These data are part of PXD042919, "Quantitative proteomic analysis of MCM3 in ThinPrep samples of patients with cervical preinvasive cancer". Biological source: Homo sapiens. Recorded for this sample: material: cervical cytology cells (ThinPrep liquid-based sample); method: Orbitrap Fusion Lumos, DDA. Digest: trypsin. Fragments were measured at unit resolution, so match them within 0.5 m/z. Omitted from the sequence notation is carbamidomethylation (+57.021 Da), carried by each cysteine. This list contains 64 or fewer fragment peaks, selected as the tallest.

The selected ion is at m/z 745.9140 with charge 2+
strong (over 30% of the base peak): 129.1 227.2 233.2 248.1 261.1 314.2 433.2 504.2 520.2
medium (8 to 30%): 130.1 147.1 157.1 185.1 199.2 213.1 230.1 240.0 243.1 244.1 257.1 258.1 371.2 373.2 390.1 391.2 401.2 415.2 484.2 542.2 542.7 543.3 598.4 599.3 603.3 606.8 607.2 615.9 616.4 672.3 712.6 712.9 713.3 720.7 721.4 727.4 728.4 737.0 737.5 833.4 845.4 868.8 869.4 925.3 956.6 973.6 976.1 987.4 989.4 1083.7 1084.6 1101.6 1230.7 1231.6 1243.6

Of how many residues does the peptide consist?
12 amino acid residues.

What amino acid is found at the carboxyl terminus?
K, that is, lysine.

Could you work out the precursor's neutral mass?
The m/z less the proton mass (1.00728), all multiplied by 2, is 1489.813 Da.

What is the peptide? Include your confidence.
{"FLEQQNKVLE(me)TK": 0.90}

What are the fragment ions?
147.1 (y1); 248.1 (y2); 391.2 (y3); 504.2 (y4); 603.3 (y5); 845.4 (y7); 973.6 (y8); 1101.6 (y9); 1230.7 (y10); 615.9 (y10++); 672.3 (y11++); 261.1 (b2); 390.1 (b3); 987.4 (b8); 1243.6 (b10); 129.1 (y1-H2O); 230.1 (y2-H2O); 243.1 (b2-H2O); 233.2 (a2); 373.2 (y3-H2O or b3-NH3); 737.0 (precursor-H2O++); 1231.6 (y10 13C)